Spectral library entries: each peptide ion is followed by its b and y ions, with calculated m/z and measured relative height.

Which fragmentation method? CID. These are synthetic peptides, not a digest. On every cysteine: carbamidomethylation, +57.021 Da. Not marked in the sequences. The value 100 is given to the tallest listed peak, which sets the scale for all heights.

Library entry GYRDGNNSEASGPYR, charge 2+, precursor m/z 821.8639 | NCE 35
	338.18,1 = y2
	377.19,11 = b3
	389.17,1 = b7++
	390.19,1 = y7++
	435.24,7 = y3
	492.22,72 = b4
	492.26,72 = y4
	497.20,1 = b9++
	549.24,2 = b5
	576.24,1 = b11++
	576.26,1 = y11++
	579.29,20 = y5
	650.33,71 = y6
	653.28,1 = b13++
	663.28,7 = b6
	711.82,11 = y13++
	734.81,1 = b14++
	777.33,9 = b7
	779.37,12 = y7
	793.35,3 = y14++
	864.36,5 = b8
	866.40,19 = y8
	980.44,12 = y9
	993.40,53 = b9
	1064.44,15 = b10
	1094.49,6 = y10
	1151.47,100 = b11
	1151.51,100 = y11
	1208.49,20 = b12
	1266.53,32 = y12
	1305.55,1 = b13
	1422.64,1 = y13
	1468.61,13 = b14

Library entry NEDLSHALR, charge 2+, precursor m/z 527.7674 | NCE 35
	175.12,8 = y1
	244.09,37 = b2
	248.65,1 = y4++
	288.20,14 = y2
	292.17,3 = y5++
	348.65,7 = b6++
	348.71,7 = y6++
	359.12,68 = b3
	359.24,68 = y3
	384.17,1 = b7++
	406.22,49 = y7++
	470.75,25 = y8++
	472.20,15 = b4
	496.30,43 = y4
	559.24,7 = b5
	583.33,100 = y5
	696.29,61 = b6
	696.42,61 = y6
	767.33,13 = b7
	811.44,98 = y7
	880.42,19 = b8
	940.48,2 = y8

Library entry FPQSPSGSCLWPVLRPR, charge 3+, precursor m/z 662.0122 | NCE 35
	214.64,1 = y3++
	245.13,4 = b2
	271.18,1 = y4++
	272.17,1 = y2
	369.24,8 = y6++
	373.19,4 = b3
	428.27,1 = y3
	460.22,10 = b4
	462.28,3 = y7++
	541.36,2 = y4
	557.27,1 = b5
	598.84,5 = y9++
	640.43,3 = y5
	642.36,2 = y10++
	644.30,13 = b6
	670.87,3 = y11++
	714.38,7 = y12++
	737.48,6 = y6
	762.91,100 = y13++
	788.36,1 = b8
	806.42,86 = y14++
	856.93,1 = b15++
	870.45,62 = y15++
	918.98,8 = y16++
	923.56,1 = y7
	948.39,1 = b9
	1036.64,1 = y8
	1061.47,2 = b10
	1247.55,1 = b11